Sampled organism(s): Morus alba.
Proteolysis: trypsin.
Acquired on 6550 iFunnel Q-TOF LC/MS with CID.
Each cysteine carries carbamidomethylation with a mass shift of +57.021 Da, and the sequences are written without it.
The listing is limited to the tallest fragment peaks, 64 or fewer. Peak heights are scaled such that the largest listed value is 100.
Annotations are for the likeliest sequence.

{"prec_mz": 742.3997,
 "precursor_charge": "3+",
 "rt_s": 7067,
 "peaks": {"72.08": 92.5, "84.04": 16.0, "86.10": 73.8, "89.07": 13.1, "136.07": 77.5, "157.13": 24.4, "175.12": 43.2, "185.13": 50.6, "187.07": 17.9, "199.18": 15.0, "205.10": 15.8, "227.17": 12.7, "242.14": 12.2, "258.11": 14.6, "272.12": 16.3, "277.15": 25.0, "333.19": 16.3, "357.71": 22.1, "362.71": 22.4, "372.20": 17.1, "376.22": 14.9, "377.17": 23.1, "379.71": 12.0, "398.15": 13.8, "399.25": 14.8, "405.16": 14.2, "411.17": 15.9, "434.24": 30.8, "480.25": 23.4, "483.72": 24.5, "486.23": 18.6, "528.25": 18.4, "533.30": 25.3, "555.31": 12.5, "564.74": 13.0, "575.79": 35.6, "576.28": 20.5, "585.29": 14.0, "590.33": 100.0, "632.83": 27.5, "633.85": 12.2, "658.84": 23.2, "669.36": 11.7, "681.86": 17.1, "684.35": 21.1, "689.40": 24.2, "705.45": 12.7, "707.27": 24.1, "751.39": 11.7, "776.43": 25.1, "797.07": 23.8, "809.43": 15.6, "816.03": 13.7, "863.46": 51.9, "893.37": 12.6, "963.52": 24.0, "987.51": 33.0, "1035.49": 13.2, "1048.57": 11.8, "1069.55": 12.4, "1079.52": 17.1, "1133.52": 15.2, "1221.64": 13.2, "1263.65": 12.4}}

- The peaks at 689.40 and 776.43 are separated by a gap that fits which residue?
  The spacing comes out at 87.03. That corresponds to serine (S), residue mass 87.03.

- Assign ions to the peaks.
  590.33: y6; 72.08: immonium V; 136.07: immonium Y; 86.10: immonium L/I; 863.46: y9; 185.13: b2; 175.12: y1; 987.51: b10; 434.24: y4; 533.30: y5; 776.43: y8; 277.15: int YL; 157.13: a2; 689.40: y7; 684.35: b7; 187.07: int EG; 272.12: int EAA; 333.19: y3; 84.04: immonium E-H2O; 1221.64: y12-NH3; 555.31: b6; 1263.65: b12; 379.71: y8-H2O^2

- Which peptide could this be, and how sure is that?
  AIVEAAEGFVYLVSSVGVTGTR
Estimated confidence: 99%
Lower-ranked matches: none in contention

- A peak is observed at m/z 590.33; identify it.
  Peak at m/z 590.33, assigned y6: the last 6 residues (GVTGTR), charge 1+.

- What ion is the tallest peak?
  The m/z 590.33 peak is y6, meaning the last 6 residues (GVTGTR), charge 1+.